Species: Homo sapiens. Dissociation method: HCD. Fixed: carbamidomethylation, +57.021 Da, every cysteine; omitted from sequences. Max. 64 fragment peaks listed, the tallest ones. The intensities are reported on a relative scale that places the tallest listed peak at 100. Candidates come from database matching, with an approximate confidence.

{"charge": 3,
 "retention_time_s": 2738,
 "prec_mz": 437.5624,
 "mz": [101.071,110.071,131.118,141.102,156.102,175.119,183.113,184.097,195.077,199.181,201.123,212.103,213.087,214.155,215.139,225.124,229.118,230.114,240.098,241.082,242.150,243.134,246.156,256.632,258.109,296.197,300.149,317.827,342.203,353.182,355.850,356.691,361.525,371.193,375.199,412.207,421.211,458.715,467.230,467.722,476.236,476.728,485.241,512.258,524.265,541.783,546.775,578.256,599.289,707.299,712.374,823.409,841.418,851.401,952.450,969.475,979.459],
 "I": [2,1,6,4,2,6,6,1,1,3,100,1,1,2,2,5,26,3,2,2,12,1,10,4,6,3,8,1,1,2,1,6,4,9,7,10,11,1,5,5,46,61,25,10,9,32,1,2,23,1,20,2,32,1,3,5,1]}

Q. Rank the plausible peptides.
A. DLIQELSHEAR
Certainty: confident

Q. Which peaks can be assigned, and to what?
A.
101.071  Q immonium
110.071  H immonium
175.119  y1
201.123  a2
214.155  internal-IQ-CO
215.139  internal-EL-CO
225.124  internal-EL-H2O
229.118  b2
230.114  internal-QE-CO
240.098  internal-QE-H2O
242.150  internal-IQ
243.134  internal-EL
246.156  y2
256.632  y4^2+
258.109  internal-QE
300.149  y5^2+
342.203  b3
353.182  internal-IQE-H2O
356.691  y6^2+
361.525  y9^3+
371.193  internal-IQE
375.199  y3
412.207  y7-H2O^2+
421.211  y7^2+
476.236  y8-H2O^2+
476.728  y8-NH3^2+
485.241  y8^2+
512.258  y4
524.265  b9-H2O^2+
541.783  y9^2+
599.289  y5
823.409  y7-H2O
841.418  y7
952.450  y8-NH3
969.475  y8